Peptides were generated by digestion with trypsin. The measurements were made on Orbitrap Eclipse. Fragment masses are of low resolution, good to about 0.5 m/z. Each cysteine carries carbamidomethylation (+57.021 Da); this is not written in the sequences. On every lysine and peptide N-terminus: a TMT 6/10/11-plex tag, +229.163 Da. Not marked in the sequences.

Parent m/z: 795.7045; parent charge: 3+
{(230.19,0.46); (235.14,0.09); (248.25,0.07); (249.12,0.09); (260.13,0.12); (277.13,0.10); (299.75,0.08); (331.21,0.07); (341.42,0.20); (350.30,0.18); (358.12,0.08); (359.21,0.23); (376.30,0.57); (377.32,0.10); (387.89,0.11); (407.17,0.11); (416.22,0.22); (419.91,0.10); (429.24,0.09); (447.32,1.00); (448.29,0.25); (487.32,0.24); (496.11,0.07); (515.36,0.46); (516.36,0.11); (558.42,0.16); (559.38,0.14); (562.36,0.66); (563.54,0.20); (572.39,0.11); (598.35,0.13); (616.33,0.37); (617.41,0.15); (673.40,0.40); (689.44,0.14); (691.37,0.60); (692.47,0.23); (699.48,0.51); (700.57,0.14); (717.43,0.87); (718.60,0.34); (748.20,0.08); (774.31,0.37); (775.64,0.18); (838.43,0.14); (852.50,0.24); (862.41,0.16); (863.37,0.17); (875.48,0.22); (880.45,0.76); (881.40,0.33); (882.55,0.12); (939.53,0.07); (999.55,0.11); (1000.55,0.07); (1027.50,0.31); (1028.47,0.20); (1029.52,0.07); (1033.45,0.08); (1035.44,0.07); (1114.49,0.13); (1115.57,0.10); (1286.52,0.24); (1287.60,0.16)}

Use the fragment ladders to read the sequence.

Neutral precursor mass: 2384.092 Da, from m/z 795.7045 at charge 3+.

y series, read from the C-terminus, starting from water plus a proton (19.018):
y1 376.30: +357.28 = K(+229.16)
y2 447.32: +71.02 = A
y3 562.36: +115.04 = D
y4 691.37: +129.01 = E
y5 838.43: +147.06 = a mass that would fit F, or M(+15.99)
y6 939.53: +101.10 = T
Difference between MH+ and the last y ion: 1445.57 = a gap, not read here

Here is the b series, read from the N-terminus and starting from a proton (1.007):
b1 359.21: +358.20 = E with the terminal +229.16
b2 416.22: +57.01 = G
b3 515.36: +99.14 = V
b4 616.33: +100.97 = T
b5 717.43: +101.10 = T
b6 880.45: +163.02 = Y
b7 1027.50: +147.05 = F
b8 1114.49: +86.99 = S
b10 1286.52: +172.03 = a gap, perhaps A + T, or D + G

b 1286.52 plus y 939.53 differs from the neutral mass plus two protons by 160.06 = C(+57.02)

So far the sequence reads EGVTTYFS{172.03}CT{147.06}EDAK, with masses in place of the unread parts.

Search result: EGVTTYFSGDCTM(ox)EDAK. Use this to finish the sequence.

172.03 = GD (calculated 172.048)
147.06 = M(ox) (calculated 147.035)
Calculated mass 2384.092 Da; observed 2384.092 Da.

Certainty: 99%
Explained peaks:
mz,ion
447.32,y2
717.43,b5
880.45,b6
562.36,y3
691.37,y4
376.30,y1
699.48,b5-H2O
515.36,b3
673.40,y4-H2O
774.31,b12++
616.33,b4
718.60,b5 13C
881.40,b6 13C
1027.50,b7
448.29,y2 13C
1286.52,b10
487.32,a3
852.50,a6
359.21,b1
692.47,y4 13C
416.22,b2
1028.47,b7 13C
563.54,y3 13C
1287.60,b10 13C
862.41,b6-H2O
617.41,b4 13C
689.44,a5
700.57,b5-H2O 13C
838.43,y5
598.35,b4-H2O
1114.49,b8
999.55,a7
516.36,b3 13C
377.32,y1 13C
1115.57,b8 13C
419.91,y5++
429.24,y2-H2O
358.12,y1-H2O
331.21,a1
939.53,y6